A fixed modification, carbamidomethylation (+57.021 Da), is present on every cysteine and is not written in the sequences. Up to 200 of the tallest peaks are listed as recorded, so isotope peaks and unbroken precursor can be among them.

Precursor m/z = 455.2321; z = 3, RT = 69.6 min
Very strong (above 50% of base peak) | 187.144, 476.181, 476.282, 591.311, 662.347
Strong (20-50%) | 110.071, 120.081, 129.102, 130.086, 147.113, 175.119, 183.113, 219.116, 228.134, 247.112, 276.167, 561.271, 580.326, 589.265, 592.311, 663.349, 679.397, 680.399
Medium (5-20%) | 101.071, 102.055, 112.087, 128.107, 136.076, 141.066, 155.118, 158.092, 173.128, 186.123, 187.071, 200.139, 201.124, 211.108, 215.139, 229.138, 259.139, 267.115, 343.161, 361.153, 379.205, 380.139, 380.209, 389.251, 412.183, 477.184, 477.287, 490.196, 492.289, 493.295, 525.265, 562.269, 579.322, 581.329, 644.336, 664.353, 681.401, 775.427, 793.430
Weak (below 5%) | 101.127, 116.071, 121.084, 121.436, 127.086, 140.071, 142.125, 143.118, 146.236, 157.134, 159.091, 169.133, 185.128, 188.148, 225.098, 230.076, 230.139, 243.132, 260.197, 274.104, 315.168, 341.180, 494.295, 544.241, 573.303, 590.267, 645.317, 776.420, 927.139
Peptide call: M[+15.9949]VNDIIADSLTR, probability 90%
Mods: oxidation on M1; Calculated mass: 1362.6813 Da; Explained intensity: 61%; Bond coverage: 10 of 11; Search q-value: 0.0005; Organism: Helicobacter pylori; Observed mass: 1362.674 Da; Order not fixed by the main ion series: M1-V2
Fragment ions:
y(1): 175.119
y(2): 276.167
y(3): 389.251
y(4): 476.282
y(5): 591.311
y(6): 662.347
y(7): 775.427
b(2): 247.112
b(3): 361.153
b(4): 476.181
b(5): 589.265
y(1)-NH3: 158.092
y(2)-NH3: 259.139
y(3)-H2O++: 186.123
y(5)-H2O: 573.303
y(6)-H2O: 644.336
y(6)-NH3: 645.317
b(2)-CH4SO: 183.113
b(4)-CH4SO: 412.183
b(5)-CH4SO: 525.265
a(2): 219.116
a(5): 561.271
int IA-CO: 157.134
int SL-CO: 173.128
int IA: 185.128
int AD: 187.071
int LT-CO: 187.144
int SL: 201.124
int LT: 215.139
int ND: 230.076
int ADS: 274.104
int NDI: 343.161
imm R-NH3: 112.087
int LT-CO isotope: 188.148
b(4) isotope: 477.184
y(4) isotope: 477.287
b(5) isotope: 590.267
y(5) isotope: 592.311
y(6) isotope: 663.349
y(6) 2nd isotope: 664.353

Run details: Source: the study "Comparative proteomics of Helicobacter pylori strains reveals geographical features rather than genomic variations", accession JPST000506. Conditions of this sample: organism: Helicobacter pylori. The proteins had been digested by trypsin.